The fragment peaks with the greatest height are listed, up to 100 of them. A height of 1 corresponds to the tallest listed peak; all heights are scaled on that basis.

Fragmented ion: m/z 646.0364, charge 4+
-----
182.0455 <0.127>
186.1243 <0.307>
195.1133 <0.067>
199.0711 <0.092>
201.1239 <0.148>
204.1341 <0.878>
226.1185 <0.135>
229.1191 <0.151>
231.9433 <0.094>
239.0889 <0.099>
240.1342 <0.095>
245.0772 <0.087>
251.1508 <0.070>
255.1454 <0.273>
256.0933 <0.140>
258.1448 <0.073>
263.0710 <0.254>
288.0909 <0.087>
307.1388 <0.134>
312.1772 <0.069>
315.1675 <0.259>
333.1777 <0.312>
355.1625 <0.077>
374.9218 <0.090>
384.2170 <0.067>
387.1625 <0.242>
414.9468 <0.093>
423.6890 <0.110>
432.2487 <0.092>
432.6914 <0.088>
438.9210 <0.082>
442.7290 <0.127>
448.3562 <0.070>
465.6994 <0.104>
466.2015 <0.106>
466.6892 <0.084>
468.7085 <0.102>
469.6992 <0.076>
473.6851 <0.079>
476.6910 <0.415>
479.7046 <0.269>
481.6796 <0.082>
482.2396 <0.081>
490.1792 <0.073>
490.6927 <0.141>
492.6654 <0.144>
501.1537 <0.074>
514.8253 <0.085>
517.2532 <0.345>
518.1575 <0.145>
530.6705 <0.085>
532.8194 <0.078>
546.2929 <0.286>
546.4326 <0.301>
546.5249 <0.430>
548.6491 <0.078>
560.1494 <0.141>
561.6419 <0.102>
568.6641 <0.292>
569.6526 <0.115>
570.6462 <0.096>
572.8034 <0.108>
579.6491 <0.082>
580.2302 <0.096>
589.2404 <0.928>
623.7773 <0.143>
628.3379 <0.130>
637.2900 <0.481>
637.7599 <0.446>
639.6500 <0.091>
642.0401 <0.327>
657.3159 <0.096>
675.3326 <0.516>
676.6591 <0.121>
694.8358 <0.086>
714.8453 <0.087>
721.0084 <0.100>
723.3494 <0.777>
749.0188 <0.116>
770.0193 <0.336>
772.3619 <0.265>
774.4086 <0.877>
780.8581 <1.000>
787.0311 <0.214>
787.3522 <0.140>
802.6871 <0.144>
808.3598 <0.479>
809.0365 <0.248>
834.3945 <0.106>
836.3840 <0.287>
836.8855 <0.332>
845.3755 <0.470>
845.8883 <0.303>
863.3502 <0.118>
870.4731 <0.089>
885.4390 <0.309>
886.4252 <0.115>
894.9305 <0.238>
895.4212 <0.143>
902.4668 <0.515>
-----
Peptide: GTDM[+15.9949]DEKVEN[+0.9840]GDENKQVENVEGK
Estimated confidence: very strong
Modified residues: oxidation on M4 and deamidation on N10; Elemental formula: C102H165N29O47S; Precursor mass error: +1.2 ppm; Share of listed intensity explained: 50%; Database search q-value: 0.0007; Observed mass: 2580.116 Da; Order not fixed by the main ion series: G1-T2, D5-E6, D12-E13, N14-K15, G22-K23
Ion assignments: 204.1341 y2 +GK, 333.1777 y3 +E, 432.2487 y4 +V, 546.2929 y5 +N, 675.3326 y6 +E, 774.4086 y7 +V, 902.4668 y8 +Q, 572.8034 y10^2 +NK, 694.8358 y12^2 +DE, 723.3494 y13^2 +G, 780.8581 y14^2 +N[+0.9840], 845.3755 y15^2 +E, 894.9305 y16^2 +V, 639.6500 y17^3 +K, 721.0084 y19^3 +DE, 770.0193 y20^3 +M[+15.9949], 808.3598 y21^3 +D, 186.1243 y2-H2O, 315.1675 y3-H2O, 657.3159 y6-H2O, 885.4390 y8-NH3, 442.7290 y8-H2O^2, 714.8453 y13-NH3^2, 772.3619 y14-NH3^2, 836.3840 y15-H2O^2, 836.8855 y15-NH3^2, 886.4252 y16-NH3^2, 256.0933 b3-H2O, 518.1575 b5-H2O, 201.1239 internal-VE-CO, 229.1191 internal-VE, 240.1342 internal-EK-H2O, 245.0772 internal-DE, 258.1448 internal-EK, 263.0710 internal-DM[+15.9949]

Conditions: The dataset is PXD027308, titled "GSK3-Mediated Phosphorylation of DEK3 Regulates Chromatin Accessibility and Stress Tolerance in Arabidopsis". The sample analysed here came from Arabidopsis thaliana. Experimental condition: material: seedling nuclei; time: 10 days old; genotype: DEK3 T313D-GFP (phospho-mimic); treatment: GFP immunoprecipitation; extract: anti-GFP pull-down of cross-linked nuclear extract. Protein cleavage by trypsin. Peptides were fragmented with HCD and the spectra were recorded on Q Exactive.